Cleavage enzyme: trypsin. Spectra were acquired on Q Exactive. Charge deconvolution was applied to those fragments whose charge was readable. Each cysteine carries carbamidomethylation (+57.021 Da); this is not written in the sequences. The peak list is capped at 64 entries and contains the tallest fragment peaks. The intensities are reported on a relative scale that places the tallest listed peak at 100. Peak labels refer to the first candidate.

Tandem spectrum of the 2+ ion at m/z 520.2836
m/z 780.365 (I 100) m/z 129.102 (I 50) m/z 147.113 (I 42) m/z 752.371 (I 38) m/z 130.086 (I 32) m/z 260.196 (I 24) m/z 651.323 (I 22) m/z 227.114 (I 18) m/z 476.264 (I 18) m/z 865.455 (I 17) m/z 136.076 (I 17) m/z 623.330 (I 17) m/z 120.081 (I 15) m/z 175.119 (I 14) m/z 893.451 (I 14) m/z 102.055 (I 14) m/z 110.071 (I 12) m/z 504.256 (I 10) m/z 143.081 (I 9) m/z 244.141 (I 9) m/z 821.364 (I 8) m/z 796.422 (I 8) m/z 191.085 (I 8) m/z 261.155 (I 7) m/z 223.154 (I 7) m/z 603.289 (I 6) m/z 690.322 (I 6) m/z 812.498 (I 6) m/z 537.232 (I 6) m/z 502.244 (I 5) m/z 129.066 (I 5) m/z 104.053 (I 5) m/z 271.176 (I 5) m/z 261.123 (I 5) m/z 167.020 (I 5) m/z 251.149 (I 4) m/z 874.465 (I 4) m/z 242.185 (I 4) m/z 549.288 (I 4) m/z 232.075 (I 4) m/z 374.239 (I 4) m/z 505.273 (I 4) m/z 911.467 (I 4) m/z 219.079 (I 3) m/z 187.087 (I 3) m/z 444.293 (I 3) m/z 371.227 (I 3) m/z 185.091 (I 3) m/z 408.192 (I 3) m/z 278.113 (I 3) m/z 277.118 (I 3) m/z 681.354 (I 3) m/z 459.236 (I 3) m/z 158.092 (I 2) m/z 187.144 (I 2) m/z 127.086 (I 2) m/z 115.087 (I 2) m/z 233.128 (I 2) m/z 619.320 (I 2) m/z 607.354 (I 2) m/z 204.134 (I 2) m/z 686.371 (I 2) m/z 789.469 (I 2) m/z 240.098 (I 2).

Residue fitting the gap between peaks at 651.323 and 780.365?
The distance between the peaks is 129.042, which fits the residue mass of glutamate (E), 129.043.

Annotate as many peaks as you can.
{"102.055": "immonium E", "120.081": "immonium F", "129.102": "y1-H2O", "130.086": "y1-NH3", "136.076": "immonium Y", "147.113": "y1", "227.114": "b2-NH3", "233.128": "int(PY-CO)", "242.185": "y2-H2O", "244.141": "b2", "260.196": "y2", "261.123": "int(PY)", "277.118": "int(FE)", "371.227": "y3-H2O", "408.192": "int(PYF)", "476.264": "a4", "504.256": "b4", "537.232": "int(PYFE)", "623.330": "a5", "651.323": "b5", "681.354": "y5-H2O", "752.371": "a6", "780.365": "b6", "796.422": "y6", "865.455": "a7", "893.451": "b7"}

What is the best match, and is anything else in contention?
{"SRPYFELK": "99%"}

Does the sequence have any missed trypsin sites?
No missed cleavages.